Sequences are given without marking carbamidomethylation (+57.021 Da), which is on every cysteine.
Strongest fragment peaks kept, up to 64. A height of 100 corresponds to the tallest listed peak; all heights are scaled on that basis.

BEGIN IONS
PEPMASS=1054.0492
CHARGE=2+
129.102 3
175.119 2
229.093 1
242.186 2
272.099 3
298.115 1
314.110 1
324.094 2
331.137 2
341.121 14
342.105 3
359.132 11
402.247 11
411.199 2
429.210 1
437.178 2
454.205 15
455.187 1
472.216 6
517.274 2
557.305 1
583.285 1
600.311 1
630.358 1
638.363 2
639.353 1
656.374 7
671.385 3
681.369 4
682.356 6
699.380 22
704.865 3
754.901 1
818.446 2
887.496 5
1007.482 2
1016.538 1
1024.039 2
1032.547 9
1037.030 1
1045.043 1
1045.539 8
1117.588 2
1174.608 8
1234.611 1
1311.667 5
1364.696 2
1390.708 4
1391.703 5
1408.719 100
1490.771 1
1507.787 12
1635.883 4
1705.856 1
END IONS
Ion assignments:
175.119: y1
402.247: y3
517.274: y4
630.358: y5
887.496: y8
1016.538: y9
1117.588: y10
1174.608: y11
1311.667: y12
1408.719: y13
704.865: y13(2+)
1507.787: y14
1635.883: y15
818.446: y15(2+)
1705.856: b16
1390.708: y13-18
1391.703: y13-17
1490.771: y14-17
1045.043: p-18(2+)
1045.539: p-17(2+)
242.186: internal LK
Best match: [Acetyl]-NN[Deamidated]SLKVPHGTEGTVIDVQR [tentative, 50%]; or [Acetyl]-N[Deamidated]NSLKVPHGTEGTVIDVQR [doubtful, 35%]
These differ only in where the modification sits.
Neutral mass: 2106.084 Da

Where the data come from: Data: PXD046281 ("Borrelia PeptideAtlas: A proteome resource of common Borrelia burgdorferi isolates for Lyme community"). The sample derives from Borreliella burgdorferi. Experimental condition: run type: fraction series; strain: B31-5A4; extract: total proteome, high pH reversed-phase fractionation; fraction: fraction 2.